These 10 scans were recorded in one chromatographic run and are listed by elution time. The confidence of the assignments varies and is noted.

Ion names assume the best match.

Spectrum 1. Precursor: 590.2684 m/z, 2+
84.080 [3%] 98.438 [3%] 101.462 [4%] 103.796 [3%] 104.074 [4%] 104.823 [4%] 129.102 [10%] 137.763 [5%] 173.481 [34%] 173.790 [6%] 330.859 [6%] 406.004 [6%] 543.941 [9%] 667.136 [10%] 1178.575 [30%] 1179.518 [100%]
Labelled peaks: no ion series assigned
Best candidate: no reliable match

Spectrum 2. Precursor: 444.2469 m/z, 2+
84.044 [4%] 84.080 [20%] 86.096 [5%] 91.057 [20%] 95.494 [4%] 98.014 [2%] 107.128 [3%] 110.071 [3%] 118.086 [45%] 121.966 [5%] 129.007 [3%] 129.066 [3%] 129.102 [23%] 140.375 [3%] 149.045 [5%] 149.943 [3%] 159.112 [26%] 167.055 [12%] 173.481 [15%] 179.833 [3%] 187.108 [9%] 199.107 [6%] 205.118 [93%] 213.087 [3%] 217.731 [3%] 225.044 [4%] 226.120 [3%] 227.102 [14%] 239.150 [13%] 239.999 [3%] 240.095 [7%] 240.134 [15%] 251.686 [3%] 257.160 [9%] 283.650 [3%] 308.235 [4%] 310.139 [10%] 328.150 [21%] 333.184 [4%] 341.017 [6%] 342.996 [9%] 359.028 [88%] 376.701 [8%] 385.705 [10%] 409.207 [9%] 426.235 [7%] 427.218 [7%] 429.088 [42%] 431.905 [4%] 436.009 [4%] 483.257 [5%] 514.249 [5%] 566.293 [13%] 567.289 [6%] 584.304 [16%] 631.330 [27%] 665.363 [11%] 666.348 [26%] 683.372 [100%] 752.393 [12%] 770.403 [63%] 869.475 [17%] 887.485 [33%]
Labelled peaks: 118.09: y1 +V, 205.12: y2 +S, 631.33: y6, 257.16: b2 +KQ, 483.26: b4 +PE, 584.30: b5 +T, 683.37: b6 +V, 770.40: b7 +S, 385.71: b7++, 187.11: y2-H2O, 239.15: b2-H2O, 240.13: b2-NH3, 566.29: b5-H2O, 283.65: b5-H2O++, 665.36: b6-H2O, 666.35: b6-NH3, 333.18: b6-H2O++, 752.39: b7-H2O, 376.70: b7-H2O++, 887.49: prec, 199.11: internal-PE-CO, 226.12: internal-QP, 227.10: internal-PE, 310.14: internal-PET-H2O, 328.15: internal-PET, 427.22: internal-PETV, 514.25: internal-PETVS, 84.04: imm. E-H2O, 84.08: imm. K-NH3
Best candidate: KQPETVSV
Confidence: probable
Molecular formula: C38H66N10O14
Calculated monoisotopic mass: 886.4760 Da
Precursor mass error: +3.7 ppm
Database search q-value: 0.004
Protein: Mdm2-binding protein (MTBP, Q96DY7)
Species: Homo sapiens

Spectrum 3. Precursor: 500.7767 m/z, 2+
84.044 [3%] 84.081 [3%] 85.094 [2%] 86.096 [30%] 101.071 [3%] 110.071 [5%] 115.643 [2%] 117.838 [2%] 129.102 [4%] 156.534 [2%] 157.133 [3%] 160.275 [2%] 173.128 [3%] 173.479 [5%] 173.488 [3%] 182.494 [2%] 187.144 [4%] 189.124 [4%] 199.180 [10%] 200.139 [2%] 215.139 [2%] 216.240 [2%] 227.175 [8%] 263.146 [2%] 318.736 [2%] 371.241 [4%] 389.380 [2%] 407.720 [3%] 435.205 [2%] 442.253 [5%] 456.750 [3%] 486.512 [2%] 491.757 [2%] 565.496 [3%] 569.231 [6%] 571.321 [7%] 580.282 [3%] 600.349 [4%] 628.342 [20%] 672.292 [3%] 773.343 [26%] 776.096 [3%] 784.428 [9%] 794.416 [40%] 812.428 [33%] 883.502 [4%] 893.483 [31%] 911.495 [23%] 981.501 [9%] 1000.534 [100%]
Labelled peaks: 189.12: y2 +VA, 215.14: b2 +TL, 371.24: b3 +R, 571.32: b5 +EA, 628.34: b6 +G, 812.43: b8 +PS, 911.50: b9 +V, 794.42: b8-H2O, 893.48: b9-H2O, 187.14: a2, 600.35: a6, 784.43: a8, 883.50: a9, 84.04: imm. E-H2O, 86.10: imm. L/I
Best candidate: TLREAGPSVA
Confidence: probable
Molecular formula: C42H73N13O15
Calculated monoisotopic mass: 999.5349 Da
Precursor mass error: +3.9 ppm
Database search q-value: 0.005
Protein: Plakophilin-2 (PKP2, Q99959)
Species: Homo sapiens

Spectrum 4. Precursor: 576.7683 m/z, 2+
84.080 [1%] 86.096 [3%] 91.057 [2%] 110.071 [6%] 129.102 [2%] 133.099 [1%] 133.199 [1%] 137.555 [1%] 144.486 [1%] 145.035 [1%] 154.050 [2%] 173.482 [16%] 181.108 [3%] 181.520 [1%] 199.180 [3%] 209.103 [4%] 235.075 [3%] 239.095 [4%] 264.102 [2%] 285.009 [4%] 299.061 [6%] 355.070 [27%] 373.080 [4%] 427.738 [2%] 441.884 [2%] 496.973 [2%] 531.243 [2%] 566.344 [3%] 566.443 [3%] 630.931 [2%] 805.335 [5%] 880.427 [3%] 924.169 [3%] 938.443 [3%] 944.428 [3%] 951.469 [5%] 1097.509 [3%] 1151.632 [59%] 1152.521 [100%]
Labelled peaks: no ion series assigned
Best candidate: none found

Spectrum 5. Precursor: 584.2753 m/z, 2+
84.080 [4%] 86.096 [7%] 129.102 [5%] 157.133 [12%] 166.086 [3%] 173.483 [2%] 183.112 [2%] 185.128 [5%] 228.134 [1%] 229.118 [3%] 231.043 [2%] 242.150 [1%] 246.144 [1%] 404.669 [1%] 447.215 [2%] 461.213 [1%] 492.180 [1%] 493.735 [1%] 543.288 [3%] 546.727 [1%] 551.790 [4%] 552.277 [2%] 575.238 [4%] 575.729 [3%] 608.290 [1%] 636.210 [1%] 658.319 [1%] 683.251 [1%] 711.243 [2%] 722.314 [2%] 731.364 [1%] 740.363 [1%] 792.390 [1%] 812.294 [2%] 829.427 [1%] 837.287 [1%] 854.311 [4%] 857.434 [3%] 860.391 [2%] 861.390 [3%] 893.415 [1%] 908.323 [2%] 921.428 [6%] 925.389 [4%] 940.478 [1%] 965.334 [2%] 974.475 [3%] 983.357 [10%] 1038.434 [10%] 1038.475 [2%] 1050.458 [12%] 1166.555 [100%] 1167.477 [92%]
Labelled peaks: no ion series assigned
Best candidate: unassigned

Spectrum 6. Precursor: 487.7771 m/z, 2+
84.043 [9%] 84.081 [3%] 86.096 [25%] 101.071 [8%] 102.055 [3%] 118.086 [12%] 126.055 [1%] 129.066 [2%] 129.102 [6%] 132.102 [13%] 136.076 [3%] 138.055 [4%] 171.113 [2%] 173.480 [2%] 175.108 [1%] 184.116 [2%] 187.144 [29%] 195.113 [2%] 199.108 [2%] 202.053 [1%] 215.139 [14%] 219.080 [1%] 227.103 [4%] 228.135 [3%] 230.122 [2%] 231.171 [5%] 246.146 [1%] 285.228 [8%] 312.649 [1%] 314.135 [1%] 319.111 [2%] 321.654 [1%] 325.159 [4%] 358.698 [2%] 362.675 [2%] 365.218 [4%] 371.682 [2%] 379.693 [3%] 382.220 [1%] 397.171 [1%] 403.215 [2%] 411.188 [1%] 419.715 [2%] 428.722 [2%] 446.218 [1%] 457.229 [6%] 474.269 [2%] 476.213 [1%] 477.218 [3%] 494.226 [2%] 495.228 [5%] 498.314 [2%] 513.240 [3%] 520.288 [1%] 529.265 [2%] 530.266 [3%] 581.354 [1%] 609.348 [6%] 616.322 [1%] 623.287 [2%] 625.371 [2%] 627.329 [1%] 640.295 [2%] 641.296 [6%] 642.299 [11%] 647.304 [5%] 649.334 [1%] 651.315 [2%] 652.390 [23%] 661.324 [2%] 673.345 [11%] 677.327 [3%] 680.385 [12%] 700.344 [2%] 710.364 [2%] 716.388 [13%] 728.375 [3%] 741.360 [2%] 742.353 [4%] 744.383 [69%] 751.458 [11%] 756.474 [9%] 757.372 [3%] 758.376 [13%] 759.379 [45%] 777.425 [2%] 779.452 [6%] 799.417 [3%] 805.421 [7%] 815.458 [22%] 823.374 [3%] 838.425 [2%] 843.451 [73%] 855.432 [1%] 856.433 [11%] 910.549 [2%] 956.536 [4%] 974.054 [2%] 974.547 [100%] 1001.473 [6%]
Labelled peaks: 132.10: y1 +L, 231.17: y2 +V, 756.47: y8, 219.08: b2 +AM(ox), 446.22: b4 +AR, 616.32: b6 +LG, 673.35: b7 +G, 744.38: b8 +A, 843.45: b9 +V, 382.22: b4-CH4SO, 609.35: b7-CH4SO, 680.39: b8-CH4SO, 779.45: b9-CH4SO, 716.39: a8, 815.46: a9, 974.55: prec, 228.14: internal-LGG, 86.10: imm. L/I
Best candidate: AM(ox)ARLGGAVL
Confidence: probable
Molecular formula: C41H75N13O12S
Calculated monoisotopic mass: 973.5379 Da
Precursor mass error: +1.8 ppm
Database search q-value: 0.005
Protein: Multifunctional protein CAD (CAD, P27708)
Species: Homo sapiens

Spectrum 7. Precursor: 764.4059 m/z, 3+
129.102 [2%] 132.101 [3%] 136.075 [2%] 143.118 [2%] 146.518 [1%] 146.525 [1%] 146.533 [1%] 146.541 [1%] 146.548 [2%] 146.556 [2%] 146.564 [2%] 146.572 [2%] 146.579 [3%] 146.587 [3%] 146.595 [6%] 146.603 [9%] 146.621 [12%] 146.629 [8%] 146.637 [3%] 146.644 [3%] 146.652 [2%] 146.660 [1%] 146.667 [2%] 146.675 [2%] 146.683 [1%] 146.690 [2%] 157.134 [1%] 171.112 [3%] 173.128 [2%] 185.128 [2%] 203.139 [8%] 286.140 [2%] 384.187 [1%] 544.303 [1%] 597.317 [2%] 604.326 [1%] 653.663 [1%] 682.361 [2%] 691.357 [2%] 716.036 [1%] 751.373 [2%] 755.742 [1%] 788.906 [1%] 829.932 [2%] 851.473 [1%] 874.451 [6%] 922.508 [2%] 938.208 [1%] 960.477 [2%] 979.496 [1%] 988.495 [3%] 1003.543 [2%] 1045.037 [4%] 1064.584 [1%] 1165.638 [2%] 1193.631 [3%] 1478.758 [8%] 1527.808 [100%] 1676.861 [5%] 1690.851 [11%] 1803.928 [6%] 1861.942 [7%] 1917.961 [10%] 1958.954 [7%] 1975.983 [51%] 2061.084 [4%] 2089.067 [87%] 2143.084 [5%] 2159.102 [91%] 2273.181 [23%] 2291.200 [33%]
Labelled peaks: 132.10: y1 +L, 203.14: y2 +A, 544.30: y6, 1003.54: y21++, 171.11: b2 +VA, 286.14: b3 +D, 751.37: b7, 604.33: b12++, 1478.76: b15 +AAE, 1676.86: b17 +PT, 874.45: b18++ +A, 1861.94: b19 +N, 1975.98: b21 +GG, 988.50: b21++, 2089.07: b22 +L, 1045.04: b22++, 185.13: y2-H2O, 829.93: b17-H2O++, 1958.95: b21-NH3, 979.50: b21-H2O++, 2143.08: b23-NH3, 143.12: a2, 2061.08: a22, 2291.20: prec, 384.19: internal-PTAN
Best candidate: VADPPRDSKGLAAAEPTANGGLAL
Confidence: probable
Molecular formula: C98H163N29O34
Calculated monoisotopic mass: 2290.1917 Da
Precursor mass error: +1.8 ppm
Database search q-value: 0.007
Protein: Neutral amino acid transporter B(0) (SLC1A5, Q15758)
Species: Homo sapiens

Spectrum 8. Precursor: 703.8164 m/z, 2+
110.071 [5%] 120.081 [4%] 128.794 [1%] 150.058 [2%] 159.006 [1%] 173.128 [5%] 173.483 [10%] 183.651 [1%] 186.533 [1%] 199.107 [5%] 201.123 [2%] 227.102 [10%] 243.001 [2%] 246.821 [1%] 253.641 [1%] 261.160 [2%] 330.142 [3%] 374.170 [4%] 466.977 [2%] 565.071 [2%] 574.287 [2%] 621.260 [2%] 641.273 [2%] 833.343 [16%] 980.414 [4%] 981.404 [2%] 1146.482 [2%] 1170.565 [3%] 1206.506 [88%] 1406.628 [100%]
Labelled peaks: 330.14: y3 +HSS, 621.26: y6 +SGF, 833.34: y8 +PD, 980.41: y9 +F, 1206.51: y11 +PE, 201.12: b2 +SL, 574.29: b5 +PEF, 173.13: a2, 1406.63: prec, 199.11: internal-PE-CO, 227.10: internal-PE, 374.17: internal-PEF, 641.27: internal-PDSGFH, 110.07: imm. H, 120.08: imm. F
Best candidate: SLPEFPDSGFHSS
Confidence: probable
Molecular formula: C63H87N15O22
Calculated monoisotopic mass: 1405.6150 Da
Precursor mass error: +2.3 ppm
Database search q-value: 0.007
Protein: Centrosomal protein of 97 kDa (CEP97, Q8IW35)
Species: Homo sapiens

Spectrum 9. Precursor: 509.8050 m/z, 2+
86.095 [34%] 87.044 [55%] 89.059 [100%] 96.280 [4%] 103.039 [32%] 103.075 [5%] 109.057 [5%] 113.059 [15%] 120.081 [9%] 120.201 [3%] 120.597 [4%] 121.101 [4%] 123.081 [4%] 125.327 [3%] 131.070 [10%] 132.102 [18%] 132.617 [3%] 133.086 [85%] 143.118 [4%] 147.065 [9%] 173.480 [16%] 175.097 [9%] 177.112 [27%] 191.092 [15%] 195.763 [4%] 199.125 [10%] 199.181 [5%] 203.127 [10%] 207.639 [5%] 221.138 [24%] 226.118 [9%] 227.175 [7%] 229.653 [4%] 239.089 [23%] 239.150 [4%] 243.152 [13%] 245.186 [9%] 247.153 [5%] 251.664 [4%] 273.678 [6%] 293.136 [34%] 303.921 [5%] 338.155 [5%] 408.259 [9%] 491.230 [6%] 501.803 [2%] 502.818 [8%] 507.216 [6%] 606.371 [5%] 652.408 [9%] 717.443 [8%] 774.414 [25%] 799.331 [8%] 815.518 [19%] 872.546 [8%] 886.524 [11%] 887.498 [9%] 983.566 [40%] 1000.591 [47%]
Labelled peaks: no ion series assigned
Best candidate: unidentified

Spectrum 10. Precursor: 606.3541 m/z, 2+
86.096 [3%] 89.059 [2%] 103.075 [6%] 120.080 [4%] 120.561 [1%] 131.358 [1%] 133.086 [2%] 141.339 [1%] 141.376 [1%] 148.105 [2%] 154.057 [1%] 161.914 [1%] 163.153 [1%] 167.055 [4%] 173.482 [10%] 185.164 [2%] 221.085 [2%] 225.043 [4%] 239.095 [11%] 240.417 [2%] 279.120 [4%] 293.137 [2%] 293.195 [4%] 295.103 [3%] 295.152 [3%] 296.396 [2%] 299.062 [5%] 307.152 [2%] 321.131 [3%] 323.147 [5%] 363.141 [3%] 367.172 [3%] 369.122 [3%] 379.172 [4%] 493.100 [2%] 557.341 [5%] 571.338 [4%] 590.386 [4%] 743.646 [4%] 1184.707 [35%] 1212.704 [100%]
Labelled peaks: no ion series assigned
Best candidate: no peptide assigned

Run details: Source organism: Homo sapiens. Sample conditions: run type: fraction series; strain: SK-N-MC expressing HLA-A*02:01; material: cells; health: Ewing sarcoma; treatment: untreated; extract: HLA class I peptides (bb7.2 immunoprecipitation); fraction: 1. The workflow contained no protease digestion step. These spectra were measured on Orbitrap Fusion.